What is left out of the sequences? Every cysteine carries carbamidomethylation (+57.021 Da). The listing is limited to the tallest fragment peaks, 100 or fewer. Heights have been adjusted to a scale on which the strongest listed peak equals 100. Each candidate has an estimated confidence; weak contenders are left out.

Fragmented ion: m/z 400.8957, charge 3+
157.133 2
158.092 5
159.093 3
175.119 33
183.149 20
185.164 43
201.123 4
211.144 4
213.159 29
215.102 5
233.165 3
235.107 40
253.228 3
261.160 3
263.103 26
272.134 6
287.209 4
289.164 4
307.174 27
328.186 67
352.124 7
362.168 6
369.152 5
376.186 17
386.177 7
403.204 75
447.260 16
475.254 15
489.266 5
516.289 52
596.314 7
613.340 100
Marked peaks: 175.119 is y1 | 289.164 is y2 | 403.204 is y3 | 516.289 is y4 | 613.340 is y5 | 307.174 is y5^2 | 213.159 is b2 | 328.186 is b3 | 475.254 is b4 | 158.092 is y1-17 | 272.134 is y2-17 | 386.177 is y3-17 | 596.314 is y5-17 | 185.164 is a2 | 447.260 is a4 | 183.149 is int(LP-28) | 211.144 is int(LP) | 215.102 is int(VD) | 233.165 is int(FL-28) | 235.107 is int(DF-28) | 261.160 is int(FL) | 263.103 is int(DF) | 362.168 is int(VDF) | 376.186 is int(DFL)
Leading candidate: LVDFLPLNNR
Chance of being right: 99%
Lower-ranked matches: n/a
Calculated mass: 1199.6663 Da; Mass error: -0.8 ppm; Explained intensity: 95%; Bonds covered: 8 of 9; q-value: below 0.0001; From protein: Propionyl-CoA carboxylase beta chain (pccB, Q5LUG0); Position in protein: 241-250; Protein's organism: Ruegeria pomeroyi; Neutral mass: 1199.665 Da; Order not shown by the fragments: L1-V2

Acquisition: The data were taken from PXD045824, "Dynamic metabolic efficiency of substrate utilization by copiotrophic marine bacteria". The study's record names Alteromonas macleodii and Ruegeria pomeroyi DSS-3. The proteins underwent trypsin digestion. MS/MS acquired on Orbitrap Fusion.